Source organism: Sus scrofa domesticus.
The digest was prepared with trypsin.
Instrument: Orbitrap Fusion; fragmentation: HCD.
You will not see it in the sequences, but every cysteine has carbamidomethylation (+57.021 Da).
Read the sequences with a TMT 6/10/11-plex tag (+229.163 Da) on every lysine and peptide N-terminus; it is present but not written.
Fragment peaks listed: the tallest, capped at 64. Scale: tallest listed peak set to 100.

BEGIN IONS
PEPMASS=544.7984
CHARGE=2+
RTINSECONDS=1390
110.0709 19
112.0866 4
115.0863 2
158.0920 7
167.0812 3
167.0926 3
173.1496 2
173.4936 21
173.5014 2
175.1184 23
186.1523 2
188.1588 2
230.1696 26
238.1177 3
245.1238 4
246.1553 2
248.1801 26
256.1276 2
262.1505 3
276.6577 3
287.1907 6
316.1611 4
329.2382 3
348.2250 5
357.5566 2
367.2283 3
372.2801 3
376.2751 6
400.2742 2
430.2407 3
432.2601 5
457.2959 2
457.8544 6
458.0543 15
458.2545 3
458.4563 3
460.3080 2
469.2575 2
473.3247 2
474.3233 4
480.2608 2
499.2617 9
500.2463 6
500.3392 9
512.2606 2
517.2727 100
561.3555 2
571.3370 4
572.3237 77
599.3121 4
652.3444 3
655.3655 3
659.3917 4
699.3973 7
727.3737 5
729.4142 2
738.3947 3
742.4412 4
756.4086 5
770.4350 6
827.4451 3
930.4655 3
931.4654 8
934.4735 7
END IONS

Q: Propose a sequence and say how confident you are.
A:
1. GLGDPSASR (secure, 99%)

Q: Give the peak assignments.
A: 112.0866: imm(R-NH3) | 158.0920: y1-NH3 | 175.1184: y1 | 230.1696: intact tag | 238.1177: internal PSA-H2O | 245.1238: y2-NH3 | 256.1276: internal PSA | 262.1505: y2 | 287.1907: b1 | 316.1611: y3-NH3 | 372.2801: a2 | 400.2742: b2 | 457.2959: b3 | 499.2617: y5-H2O | 500.2463: y5-NH3 | 517.2727: y5 | 572.3237: b4 | 738.3947: b6-H2O | 756.4086: b6 | 827.4451: b7

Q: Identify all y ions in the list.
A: y1, y2 and y5.

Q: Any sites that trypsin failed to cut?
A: Zero missed sites.

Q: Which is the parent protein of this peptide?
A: Sorbin and SH3 domain containing 2 (A0A8D1EKN5), residues 672 to 680 (other genes whose proteins hold it: 27).